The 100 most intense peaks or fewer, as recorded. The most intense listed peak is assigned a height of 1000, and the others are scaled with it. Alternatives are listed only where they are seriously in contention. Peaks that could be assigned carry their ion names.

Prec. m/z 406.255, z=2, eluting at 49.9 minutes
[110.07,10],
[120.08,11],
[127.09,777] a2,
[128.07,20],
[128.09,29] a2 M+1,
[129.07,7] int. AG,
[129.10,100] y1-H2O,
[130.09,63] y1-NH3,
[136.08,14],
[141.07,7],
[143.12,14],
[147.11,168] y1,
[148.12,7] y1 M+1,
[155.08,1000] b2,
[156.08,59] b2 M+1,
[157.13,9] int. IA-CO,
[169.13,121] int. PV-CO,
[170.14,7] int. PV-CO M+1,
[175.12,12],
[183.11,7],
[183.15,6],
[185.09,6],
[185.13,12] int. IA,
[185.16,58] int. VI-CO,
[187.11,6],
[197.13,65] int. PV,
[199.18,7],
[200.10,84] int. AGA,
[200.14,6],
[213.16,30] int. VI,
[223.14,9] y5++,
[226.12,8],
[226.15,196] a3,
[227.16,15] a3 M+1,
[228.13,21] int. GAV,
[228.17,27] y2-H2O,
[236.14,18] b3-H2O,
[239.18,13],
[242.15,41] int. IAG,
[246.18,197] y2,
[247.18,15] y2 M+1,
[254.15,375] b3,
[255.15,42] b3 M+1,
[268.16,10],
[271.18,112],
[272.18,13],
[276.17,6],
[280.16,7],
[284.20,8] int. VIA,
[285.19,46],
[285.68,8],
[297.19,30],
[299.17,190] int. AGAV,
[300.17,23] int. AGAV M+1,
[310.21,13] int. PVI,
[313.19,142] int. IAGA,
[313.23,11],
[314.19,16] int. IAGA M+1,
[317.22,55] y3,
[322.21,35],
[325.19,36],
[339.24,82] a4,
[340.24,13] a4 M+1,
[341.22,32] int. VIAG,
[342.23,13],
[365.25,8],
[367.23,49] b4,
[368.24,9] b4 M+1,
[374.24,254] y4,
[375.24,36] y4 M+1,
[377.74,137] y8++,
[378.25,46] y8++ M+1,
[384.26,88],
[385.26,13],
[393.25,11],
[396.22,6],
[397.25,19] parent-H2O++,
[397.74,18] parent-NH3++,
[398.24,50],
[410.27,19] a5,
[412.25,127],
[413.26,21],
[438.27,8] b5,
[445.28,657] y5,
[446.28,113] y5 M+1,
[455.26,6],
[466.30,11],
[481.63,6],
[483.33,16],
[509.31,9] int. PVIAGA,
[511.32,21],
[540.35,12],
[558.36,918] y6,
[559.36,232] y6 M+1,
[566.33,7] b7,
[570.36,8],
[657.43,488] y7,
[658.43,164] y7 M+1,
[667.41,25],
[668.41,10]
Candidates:
1. GPVIAGAVK	almost certain, 99%
Theoretical neutral mass: 810.4963 Da
Explained intensity: 89%
Bonds covered: 8 of 8
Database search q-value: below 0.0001
Precursor neutral mass: 810.495 Da
Stretches of unproven order: none

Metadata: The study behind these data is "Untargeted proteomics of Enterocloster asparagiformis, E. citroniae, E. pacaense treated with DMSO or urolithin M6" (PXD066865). Digested with trypsin. The measurements were made on Orbitrap Fusion.